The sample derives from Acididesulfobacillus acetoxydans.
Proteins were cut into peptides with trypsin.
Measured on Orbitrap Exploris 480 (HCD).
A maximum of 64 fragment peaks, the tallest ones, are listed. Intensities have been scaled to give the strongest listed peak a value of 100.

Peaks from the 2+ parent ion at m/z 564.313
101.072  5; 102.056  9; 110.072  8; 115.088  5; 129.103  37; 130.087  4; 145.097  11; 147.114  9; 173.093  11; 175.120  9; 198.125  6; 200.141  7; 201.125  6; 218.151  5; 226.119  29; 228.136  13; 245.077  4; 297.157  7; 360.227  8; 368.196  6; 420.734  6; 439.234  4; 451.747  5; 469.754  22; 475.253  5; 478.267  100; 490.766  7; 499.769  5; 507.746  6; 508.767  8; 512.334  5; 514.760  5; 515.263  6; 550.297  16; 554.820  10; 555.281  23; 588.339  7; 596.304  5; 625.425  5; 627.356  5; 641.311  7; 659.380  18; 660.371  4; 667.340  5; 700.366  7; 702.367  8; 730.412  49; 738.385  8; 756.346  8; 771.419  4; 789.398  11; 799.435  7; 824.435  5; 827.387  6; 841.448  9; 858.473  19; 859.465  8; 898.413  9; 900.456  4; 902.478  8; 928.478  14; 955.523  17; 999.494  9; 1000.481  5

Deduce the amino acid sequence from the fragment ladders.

The neutral mass of the precursor (m/z 564.313, 2+) is 1126.611 Da.

y ladder (C-terminus first), start = water + proton (19.018):
y1 147.114: +128.096 = K
y2 218.151: +71.037 = A
y4 360.227: +142.076 = maybe A + A
y5 475.253: +115.026 = D
y6 588.339: +113.086 = L/I
y7 659.380: +71.041 = A
y8 730.412: +71.032 = A
y9 858.473: +128.061 = Q
y10 955.523: +97.050 = P
Delta (MH+ - last y): 172.10 = possibly A + T (order not shown)

These steps get as far as [172.10 Da]PQAALD[142.076 Da]AK, leaving the gaps open. I and L are not distinguished.

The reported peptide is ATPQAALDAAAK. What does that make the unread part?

Gap 172.10 -> AT (172.085)
Gap 142.076 -> AA (142.074)
Whole peptide: calculated 1126.598 Da, measured 1126.611.

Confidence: secure, 99%
Labelled peaks: [(478.267, "y10^2"), (730.412, "y8"), (129.103, "y1-18"), (226.119, "PQ internal"), (469.754, "y10-17^2"), (858.473, "y9"), (659.380, "y7"), (955.523, "y10"), (145.097, "a2"), (173.093, "b2"), (841.448, "y9-17"), (147.114, "y1"), (360.227, "y4"), (588.339, "y6"), (297.157, "PQA internal"), (200.141, "y2-18"), (198.125, "PQ-28 internal"), (201.125, "y2-17"), (420.734, "y9-18^2"), (368.196, "PQAA internal"), (596.304, "PQAALD internal"), (101.072, "imm(Q)"), (475.253, "y5"), (218.151, "y2"), (130.087, "y1-17")]